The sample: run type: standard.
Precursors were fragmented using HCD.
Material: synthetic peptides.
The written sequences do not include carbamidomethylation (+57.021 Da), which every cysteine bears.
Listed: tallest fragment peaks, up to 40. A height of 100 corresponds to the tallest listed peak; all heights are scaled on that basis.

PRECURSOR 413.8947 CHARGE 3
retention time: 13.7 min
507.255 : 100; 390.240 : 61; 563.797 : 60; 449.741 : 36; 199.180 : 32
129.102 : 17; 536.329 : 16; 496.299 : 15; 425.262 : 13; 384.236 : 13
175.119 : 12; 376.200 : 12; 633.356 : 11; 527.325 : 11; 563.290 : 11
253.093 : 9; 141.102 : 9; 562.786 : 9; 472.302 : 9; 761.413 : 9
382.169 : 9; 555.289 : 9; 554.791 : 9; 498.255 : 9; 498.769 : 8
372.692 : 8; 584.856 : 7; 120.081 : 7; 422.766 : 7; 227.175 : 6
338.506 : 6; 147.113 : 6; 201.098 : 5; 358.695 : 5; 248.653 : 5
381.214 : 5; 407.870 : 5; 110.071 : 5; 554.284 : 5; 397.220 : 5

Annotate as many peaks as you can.
m/z 175.119: y1
m/z 425.262: y3
m/z 496.299: y4
m/z 248.653: y4(2+)
m/z 633.356: y5
m/z 761.413: y6
m/z 381.214: y6(2+)
m/z 449.741: y7(2+)
m/z 507.255: y8(2+)
m/z 338.506: y8(3+)
m/z 563.797: y9(2+)
m/z 376.200: y9(3+)
m/z 227.175: b2
m/z 372.692: b6(2+)
m/z 554.791: y9-H2O(2+)
m/z 555.289: y9-NH3(2+)
m/z 199.180: a2
m/z 253.093: internal DH
m/z 110.071: imm H

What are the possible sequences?
LLDHQHAHIR (0.99)